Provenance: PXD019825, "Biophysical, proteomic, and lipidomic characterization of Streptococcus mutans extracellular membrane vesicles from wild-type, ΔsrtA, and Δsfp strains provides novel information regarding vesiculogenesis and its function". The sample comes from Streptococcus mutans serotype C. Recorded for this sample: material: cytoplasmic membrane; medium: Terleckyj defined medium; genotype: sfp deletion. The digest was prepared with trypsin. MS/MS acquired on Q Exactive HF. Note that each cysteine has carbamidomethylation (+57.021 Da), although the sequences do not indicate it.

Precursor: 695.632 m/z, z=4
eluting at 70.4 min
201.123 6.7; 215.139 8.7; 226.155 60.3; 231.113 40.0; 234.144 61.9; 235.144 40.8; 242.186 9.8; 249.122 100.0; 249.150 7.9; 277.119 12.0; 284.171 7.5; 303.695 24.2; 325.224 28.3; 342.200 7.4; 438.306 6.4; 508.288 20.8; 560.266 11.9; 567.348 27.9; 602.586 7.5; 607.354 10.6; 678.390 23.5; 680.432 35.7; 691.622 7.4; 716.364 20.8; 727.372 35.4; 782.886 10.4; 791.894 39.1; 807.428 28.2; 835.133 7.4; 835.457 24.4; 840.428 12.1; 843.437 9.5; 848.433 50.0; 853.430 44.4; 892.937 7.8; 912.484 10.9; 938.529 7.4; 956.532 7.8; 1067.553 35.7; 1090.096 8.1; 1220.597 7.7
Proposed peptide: EFPKVIEIKIEGTEVTLHRPNDSK
Probability: 0.99
Elemental formula: C124H203N33O39
Theoretical neutral mass: 2778.4916 Da
Intensity explained: 73%
Bonds covered: 12 of 23
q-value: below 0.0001
Protein: Large ribosomal subunit protein uL6 (rplF, Q8DS28)
Residues: 36-59
Protein's organism: Streptococcus mutans
Measured neutral mass: 2778.499 Da
Residues the ladder does not order: E1-F2, P3-V5, I6-I8, G12-E14, T16-L17, P20-D22, S23-K24
Annotated peaks: 234.144: y2, 560.266: y5, 716.364: y6, 853.430: y7, 1067.553: y9, 727.372: y13++, 791.894: y14++, 848.433: y15++, 912.484: y16++, 1090.096: y19++, 835.133: y22+++, 277.119: b2, 956.532: b8, 807.428: b14++, 782.886: y14-H2O++, 938.529: b8-H2O, 249.122: a2, 201.123: internal VT, 215.139: internal TL, 226.155: internal PK, 242.186: internal IK, 325.224: internal PKV, 342.200: internal VIE, 438.306: internal PKVI, 567.348: internal PKVIE, 680.432: internal PKVIEI